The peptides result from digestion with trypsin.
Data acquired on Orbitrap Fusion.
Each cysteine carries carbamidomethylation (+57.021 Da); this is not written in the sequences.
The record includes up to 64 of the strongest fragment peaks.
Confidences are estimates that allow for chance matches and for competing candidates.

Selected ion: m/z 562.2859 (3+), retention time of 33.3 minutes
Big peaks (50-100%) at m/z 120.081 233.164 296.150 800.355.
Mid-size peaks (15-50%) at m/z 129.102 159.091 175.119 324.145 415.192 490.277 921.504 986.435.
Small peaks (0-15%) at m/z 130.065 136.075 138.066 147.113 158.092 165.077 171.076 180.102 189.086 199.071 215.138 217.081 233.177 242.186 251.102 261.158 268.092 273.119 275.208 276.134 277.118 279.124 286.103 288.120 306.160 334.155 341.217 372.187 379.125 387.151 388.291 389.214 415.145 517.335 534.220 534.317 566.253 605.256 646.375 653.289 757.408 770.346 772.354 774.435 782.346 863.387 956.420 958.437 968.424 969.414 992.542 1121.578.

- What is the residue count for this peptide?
  14 amino acid residues.

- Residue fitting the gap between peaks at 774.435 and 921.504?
  The separation is 147.069, consistent with phenylalanine (F) at residue mass 147.068.

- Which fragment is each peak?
  147.11 y1
275.21 y2
388.29 y3
517.34 y4
646.38 y5
774.44 y6
921.50 y7
992.54 y8
1121.58 y9
261.16 b2
129.10 y1-H2O
757.41 y6-NH3
372.19 b3-H2O
233.16 a2
288.12 internal-SEA
387.15 internal-QEE
534.22 internal-FQEE
120.08 immonium F

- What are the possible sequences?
  FIESSEAFQEELKK
Probability correct: 99%
Alternative assignments: none

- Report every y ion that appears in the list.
  y1, y2, y3, y4, y5, y6, y7, y8 and y9.

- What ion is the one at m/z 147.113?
  The ion observed at m/z 147.113 is y1. It represents the last residue (K), charge 1+.

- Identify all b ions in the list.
  b2.